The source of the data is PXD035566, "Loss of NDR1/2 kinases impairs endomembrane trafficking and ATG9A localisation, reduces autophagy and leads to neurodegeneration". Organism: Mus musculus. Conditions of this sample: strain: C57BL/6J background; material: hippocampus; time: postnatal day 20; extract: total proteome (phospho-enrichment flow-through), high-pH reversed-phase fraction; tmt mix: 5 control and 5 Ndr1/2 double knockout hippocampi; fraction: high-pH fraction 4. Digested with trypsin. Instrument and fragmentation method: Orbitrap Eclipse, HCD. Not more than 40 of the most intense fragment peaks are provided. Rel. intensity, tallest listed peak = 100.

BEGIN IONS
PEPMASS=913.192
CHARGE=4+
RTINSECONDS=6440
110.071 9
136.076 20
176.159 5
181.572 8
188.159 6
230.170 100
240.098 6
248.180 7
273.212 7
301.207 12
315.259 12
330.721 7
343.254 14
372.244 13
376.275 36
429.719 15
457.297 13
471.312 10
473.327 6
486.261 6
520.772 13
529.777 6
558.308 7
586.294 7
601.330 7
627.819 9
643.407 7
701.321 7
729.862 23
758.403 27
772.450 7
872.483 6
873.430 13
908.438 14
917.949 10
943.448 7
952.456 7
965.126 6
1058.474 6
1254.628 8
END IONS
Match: [TMT6plex]-LNWDDRTVNDLEDSYGQQW[Dioxidation]TYEQRK[TMT6plex], less likely
Precursor neutral mass: 3648.739 Da
Explained peaks: 136.076 imm. Y, 230.170 tag ion, 315.259 a1, 330.721 y3^2, 343.254 b1, 376.275 y1, 457.297 b2, 627.819 y7-NH3^2, 643.407 y3-NH3, 729.862 b10^2, 758.403 b4, 772.450 y4-NH3, 873.430 b5, 908.438 b13^2, 917.949 y12^2, 943.448 b14-NH3^2, 1254.628 y7-NH3